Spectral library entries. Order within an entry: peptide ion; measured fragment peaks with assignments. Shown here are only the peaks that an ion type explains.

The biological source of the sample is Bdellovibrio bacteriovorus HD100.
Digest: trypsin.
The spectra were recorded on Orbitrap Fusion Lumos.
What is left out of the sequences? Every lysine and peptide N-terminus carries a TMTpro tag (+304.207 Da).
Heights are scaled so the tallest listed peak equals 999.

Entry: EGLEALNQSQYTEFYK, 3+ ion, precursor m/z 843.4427
216.097[70] [internal-QS]
231.097[63] [internal-TE]
243.109[89] [internal-NQ]
305.215[147] [intact tag]
434.257[89] [b1]
451.320[744] [y1]
576.367[92] [a3]
604.364[199] [b3]
614.384[653] [y2]
705.410[78] [a4]
733.404[563] [b4]
761.452[480] [y3]
804.441[999] [b5]
889.529[91] [a6]
890.500[243] [y4]
917.526[646] [b6]
991.542[299] [y5]
1031.571[199] [b7]
1154.607[143] [y6]
1159.634[126] [b8]
1246.659[98] [b9]
Conf.: 99%

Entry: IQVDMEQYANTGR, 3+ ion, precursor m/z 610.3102
175.119[233] [y1]
305.214[132] [intact tag]
333.188[142] [y3]
390.304[142] [a1]
418.298[583] [b1]
447.231[267] [y4]
518.267[659] [y5]
546.357[824] [b2]
645.425[245] [b3]
681.331[643] [y6]
760.452[999] [b4]
792.364[142] [y7-NH3]
809.386[346] [y7]
891.492[178] [b5]
921.413[65] [y8-NH3]
938.436[164] [y8]
1020.536[137] [b6]
1069.473[104] [y9]
1070.477[111] [y9 13C]
Conf.: 99%